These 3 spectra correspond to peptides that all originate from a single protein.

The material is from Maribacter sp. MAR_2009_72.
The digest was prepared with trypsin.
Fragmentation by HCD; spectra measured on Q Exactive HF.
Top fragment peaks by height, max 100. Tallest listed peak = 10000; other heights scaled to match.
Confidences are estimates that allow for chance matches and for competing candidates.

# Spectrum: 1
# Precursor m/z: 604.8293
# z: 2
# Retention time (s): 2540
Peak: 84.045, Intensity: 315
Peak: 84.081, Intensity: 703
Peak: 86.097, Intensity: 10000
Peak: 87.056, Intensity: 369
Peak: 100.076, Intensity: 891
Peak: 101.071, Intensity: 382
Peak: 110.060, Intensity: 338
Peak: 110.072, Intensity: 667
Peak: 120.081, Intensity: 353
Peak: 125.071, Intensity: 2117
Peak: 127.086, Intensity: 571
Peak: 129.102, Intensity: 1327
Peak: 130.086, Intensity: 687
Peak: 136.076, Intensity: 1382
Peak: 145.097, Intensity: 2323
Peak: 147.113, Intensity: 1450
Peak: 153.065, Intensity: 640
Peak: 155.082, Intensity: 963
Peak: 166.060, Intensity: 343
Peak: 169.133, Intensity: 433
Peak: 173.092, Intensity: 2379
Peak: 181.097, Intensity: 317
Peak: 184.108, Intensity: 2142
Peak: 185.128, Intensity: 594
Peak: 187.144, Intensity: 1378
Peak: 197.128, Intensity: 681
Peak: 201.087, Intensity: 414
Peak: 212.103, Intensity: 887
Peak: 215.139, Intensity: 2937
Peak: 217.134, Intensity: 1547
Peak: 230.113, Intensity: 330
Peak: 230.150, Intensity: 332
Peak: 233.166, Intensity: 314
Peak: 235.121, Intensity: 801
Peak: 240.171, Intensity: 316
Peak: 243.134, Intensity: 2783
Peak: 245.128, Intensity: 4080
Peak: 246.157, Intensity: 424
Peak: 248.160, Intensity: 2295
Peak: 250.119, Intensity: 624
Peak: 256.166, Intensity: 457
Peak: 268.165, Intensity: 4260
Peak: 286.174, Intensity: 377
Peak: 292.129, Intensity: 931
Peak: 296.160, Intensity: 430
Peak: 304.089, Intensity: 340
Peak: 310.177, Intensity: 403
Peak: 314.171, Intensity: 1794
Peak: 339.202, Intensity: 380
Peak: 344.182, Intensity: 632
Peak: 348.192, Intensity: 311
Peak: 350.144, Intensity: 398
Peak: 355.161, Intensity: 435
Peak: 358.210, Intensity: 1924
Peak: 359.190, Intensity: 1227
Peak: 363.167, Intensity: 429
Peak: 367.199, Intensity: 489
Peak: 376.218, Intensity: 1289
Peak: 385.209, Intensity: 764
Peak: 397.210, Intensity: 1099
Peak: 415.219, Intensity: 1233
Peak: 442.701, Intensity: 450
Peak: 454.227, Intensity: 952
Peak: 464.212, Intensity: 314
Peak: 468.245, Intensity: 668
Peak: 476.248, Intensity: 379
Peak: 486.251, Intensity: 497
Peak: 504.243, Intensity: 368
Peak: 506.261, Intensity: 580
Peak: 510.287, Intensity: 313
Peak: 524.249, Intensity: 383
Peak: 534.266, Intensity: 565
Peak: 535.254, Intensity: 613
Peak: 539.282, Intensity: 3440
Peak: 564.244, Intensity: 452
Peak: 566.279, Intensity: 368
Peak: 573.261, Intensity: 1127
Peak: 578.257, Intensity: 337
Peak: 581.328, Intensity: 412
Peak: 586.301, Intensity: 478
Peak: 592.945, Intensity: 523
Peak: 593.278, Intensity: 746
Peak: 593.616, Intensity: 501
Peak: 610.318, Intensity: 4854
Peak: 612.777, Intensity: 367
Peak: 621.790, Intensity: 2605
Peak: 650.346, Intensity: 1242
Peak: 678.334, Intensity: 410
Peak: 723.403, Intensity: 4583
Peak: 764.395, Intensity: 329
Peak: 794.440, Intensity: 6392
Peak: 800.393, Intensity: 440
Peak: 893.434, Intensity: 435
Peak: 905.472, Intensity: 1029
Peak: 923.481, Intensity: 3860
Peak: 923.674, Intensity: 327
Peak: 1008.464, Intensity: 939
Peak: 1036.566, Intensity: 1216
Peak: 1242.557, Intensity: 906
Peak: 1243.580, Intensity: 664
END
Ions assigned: imm(E-H2O) 84.045; imm(K-NH3) 84.081; imm(L/I) 86.097; imm(Q) 101.071; y1-H2O 129.102; y1-NH3 130.086; imm(Y) 136.076; a2 145.097; y1 147.113; b2-H2O 155.082; b2 173.092; internal AL 185.128; internal TL-CO 187.144; internal TL-H2O 197.128; internal EA 201.087; internal QT-H2O 212.103; internal TL 215.139; internal QT 230.113; y2-H2O 230.150; internal LE 243.134; y2 248.160; internal ALA 256.166; b3-H2O 268.165; b3 286.174; internal YQ 292.129; internal LEA-H2O 296.160; internal LEA 314.171; internal TLE 344.182; internal LAY 348.192; y3-H2O 358.210; y3-NH3 359.190; internal AYQ 363.167; y3 376.218; internal EALA 385.209; b4-H2O 397.210; b4 415.219; internal AYQT 464.212; b5-H2O 468.245; internal LAYQ 476.248; b5 486.251; y4 539.282; b6-H2O 581.328; y5 610.318; y6 723.403; y7 794.440; y8-H2O 905.472; y8 923.481; y9 1036.566
Proposed sequence: ATLEALAYQTK (confidence 99%)

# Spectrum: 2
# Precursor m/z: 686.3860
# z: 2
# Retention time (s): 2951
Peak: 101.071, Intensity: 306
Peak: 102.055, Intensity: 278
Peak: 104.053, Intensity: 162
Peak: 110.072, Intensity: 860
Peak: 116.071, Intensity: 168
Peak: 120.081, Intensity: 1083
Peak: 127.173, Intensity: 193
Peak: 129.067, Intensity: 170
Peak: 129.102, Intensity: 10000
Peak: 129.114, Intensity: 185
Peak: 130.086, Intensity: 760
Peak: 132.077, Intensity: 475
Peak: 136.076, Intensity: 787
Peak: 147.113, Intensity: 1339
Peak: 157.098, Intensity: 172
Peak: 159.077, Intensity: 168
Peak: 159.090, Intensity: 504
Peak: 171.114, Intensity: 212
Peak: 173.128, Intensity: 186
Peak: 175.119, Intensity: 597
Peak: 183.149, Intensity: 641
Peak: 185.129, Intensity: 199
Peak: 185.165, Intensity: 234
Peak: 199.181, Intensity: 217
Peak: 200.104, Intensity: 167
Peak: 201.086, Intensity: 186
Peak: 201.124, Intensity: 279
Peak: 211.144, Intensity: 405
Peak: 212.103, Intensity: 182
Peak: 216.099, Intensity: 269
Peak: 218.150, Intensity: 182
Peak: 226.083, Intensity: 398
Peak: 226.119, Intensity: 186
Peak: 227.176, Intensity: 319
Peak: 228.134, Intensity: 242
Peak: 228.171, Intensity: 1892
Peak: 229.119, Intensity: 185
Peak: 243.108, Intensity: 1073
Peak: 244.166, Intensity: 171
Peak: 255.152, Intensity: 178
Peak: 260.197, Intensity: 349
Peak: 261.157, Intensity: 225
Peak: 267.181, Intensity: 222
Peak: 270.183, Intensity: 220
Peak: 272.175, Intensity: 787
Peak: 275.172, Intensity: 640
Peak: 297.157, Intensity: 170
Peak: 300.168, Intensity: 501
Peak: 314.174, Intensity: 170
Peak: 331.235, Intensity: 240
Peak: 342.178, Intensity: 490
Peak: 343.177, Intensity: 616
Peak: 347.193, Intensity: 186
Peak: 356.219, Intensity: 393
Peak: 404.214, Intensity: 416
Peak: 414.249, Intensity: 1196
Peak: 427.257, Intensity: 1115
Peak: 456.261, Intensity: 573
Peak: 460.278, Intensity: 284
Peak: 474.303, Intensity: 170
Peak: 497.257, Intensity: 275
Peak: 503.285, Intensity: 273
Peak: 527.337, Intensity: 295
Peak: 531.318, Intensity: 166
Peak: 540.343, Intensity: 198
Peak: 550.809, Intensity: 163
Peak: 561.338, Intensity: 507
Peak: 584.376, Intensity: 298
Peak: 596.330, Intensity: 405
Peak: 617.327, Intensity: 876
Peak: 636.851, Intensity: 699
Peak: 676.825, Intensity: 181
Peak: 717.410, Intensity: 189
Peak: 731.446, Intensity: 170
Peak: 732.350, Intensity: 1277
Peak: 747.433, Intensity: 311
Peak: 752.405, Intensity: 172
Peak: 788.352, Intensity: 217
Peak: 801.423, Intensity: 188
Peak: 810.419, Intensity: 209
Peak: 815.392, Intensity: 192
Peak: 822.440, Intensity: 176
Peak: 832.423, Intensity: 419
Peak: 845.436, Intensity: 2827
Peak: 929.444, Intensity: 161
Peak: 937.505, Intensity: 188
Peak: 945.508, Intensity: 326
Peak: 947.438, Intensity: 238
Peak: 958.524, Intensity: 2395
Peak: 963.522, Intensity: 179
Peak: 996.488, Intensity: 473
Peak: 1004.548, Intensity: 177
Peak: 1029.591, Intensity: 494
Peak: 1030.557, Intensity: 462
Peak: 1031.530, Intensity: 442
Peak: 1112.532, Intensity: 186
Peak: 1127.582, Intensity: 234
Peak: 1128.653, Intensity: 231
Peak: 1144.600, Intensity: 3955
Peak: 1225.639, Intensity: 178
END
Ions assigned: imm(E) 102.055; y1-H2O 129.102; y1-NH3 130.086; y1 147.113; imm(W) 159.090; y2-NH3 201.124; b2-NH3 211.144; y2 218.150; b2 228.171; y3 275.172; y4 404.214; b3 414.249; y5 503.285; b4 527.337; y6 617.327; y11(2+) 636.851; y7 732.350; y8 845.436; y9 958.524; y10-NH3 1127.582; y10 1144.600
Proposed sequence: VKWILDNVEGAK (confidence 99%)

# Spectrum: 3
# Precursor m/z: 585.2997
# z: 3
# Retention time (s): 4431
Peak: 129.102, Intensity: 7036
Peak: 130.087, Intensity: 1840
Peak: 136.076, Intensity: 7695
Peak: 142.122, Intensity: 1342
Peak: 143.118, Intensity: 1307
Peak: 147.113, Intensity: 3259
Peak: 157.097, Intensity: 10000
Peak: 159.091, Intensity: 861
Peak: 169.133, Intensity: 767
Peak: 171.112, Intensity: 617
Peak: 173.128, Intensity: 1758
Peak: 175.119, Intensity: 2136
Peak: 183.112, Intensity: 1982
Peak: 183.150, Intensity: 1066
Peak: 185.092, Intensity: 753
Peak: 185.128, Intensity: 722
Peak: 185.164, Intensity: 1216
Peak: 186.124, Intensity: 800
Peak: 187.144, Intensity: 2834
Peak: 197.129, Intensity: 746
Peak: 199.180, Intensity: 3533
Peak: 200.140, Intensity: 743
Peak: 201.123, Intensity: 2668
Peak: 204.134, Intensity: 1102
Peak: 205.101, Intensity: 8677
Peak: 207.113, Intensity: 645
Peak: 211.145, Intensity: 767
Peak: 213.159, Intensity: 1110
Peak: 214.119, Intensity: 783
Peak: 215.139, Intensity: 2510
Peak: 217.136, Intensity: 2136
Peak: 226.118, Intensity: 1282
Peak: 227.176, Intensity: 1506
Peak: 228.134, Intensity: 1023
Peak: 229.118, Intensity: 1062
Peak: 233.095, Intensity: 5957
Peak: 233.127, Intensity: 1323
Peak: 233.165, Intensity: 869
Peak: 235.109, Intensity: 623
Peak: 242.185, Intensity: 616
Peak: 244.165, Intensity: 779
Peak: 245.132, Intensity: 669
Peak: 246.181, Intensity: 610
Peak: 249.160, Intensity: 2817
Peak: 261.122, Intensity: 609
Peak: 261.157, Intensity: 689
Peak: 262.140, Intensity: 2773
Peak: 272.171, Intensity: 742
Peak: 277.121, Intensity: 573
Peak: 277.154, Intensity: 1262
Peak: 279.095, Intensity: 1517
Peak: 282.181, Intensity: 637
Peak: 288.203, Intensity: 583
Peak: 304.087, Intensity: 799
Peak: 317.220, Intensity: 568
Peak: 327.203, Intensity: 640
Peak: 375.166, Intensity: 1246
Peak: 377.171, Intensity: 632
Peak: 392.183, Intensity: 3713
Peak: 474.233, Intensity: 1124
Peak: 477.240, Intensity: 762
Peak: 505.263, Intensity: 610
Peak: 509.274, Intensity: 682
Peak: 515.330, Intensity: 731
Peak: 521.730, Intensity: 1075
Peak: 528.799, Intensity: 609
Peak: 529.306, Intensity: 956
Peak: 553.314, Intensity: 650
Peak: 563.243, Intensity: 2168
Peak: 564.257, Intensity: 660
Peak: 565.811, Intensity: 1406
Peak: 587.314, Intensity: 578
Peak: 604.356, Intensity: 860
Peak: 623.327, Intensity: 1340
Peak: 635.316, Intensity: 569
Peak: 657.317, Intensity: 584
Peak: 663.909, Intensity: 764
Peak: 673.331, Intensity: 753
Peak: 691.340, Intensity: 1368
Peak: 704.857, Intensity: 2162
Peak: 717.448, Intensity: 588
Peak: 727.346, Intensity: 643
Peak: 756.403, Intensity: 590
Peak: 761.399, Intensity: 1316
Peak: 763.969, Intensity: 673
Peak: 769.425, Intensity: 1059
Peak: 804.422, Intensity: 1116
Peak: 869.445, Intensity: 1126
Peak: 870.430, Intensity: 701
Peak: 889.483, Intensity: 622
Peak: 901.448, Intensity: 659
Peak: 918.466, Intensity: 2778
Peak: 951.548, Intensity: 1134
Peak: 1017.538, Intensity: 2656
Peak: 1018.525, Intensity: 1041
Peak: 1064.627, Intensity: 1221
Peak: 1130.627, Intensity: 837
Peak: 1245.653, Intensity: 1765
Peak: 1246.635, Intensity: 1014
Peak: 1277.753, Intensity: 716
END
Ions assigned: y1-H2O 129.102; y1-NH3 130.087; imm(Y) 136.076; y1 147.113; imm(W) 159.091; a2 205.101; b2 233.095; y2 262.140; internal IVN 327.203; y3 377.171; internal IYD 392.183; internal IYDI 505.263; y8(2+) 509.274; y4 563.243; y9(2+) 565.811; b10-H2O(2+) 587.314; y10(2+) 623.327; y5-H2O 673.331; y5 691.340; y11(2+) 704.857; y12(2+) 761.399; y6 804.422; y7-NH3 901.448; y7 918.466; y8 1017.538; y9 1130.627; y10 1245.653
Proposed sequence: TMIYDIVNLKWDDK (confidence 99%)
Probably mixed in: LTPYNVLSFLEISKK, charge 3, m/z 584.67; its peaks: b2 215.139; y6 717.448; y8 951.548; y9 1064.627; y11 1277.753

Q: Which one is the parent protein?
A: Glycerol kinase (glpK, A0ABY0UYP2, Maribacter dokdonensis).

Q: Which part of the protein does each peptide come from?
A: VKWILDNVEGAK (141-152), TMIYDIVNLKWDDK (189-202), ATLEALAYQTK (376-386).

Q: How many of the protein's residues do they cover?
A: 7%, that is 37 of 496 residues.